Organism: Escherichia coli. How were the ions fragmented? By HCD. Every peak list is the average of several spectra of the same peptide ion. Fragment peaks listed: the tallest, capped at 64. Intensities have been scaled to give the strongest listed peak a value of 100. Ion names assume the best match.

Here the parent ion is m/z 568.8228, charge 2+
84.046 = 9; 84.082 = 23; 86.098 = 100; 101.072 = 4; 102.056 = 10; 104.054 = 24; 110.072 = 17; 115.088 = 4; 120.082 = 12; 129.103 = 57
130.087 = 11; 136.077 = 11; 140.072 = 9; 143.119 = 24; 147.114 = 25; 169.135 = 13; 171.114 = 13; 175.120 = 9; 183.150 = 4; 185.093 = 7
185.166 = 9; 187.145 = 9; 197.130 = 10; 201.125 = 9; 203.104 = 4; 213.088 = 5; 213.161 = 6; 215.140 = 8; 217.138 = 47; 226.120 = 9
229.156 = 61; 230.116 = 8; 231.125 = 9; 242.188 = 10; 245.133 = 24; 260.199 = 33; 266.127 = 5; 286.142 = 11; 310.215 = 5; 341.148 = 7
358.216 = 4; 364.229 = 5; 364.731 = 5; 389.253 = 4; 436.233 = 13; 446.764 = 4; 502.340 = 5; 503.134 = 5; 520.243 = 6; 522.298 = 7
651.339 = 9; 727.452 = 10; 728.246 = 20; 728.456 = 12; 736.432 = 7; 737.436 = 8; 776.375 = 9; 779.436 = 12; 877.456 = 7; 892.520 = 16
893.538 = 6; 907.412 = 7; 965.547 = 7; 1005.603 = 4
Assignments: imm E-H2O at 84.046, imm K-NH3 at 84.082, imm L/I at 86.098, imm E at 102.056, imm M at 104.054, imm F at 120.082, y1-H2O at 129.103, y1-NH3 at 130.087, y1 at 147.114, a2 at 217.138, y2-H2O at 242.188, b2 at 245.133, y2 at 260.199, b3 at 358.216, y7^2 at 446.764, int. KEFD at 520.243, y4 at 522.298, y5 at 651.339, y6 at 779.436, b7 at 877.456, y7 at 892.520, y7 iso1 at 893.538, y8 at 1005.603
Rank 1: MLLKEFDLK
Probability: 99%
Modifications: none; From protein: S-adenosylmethionine decarboxylase proenzyme (speD, P0A7F6); Species: Escherichia coli; Order not fixed by the main ion series: F6-D7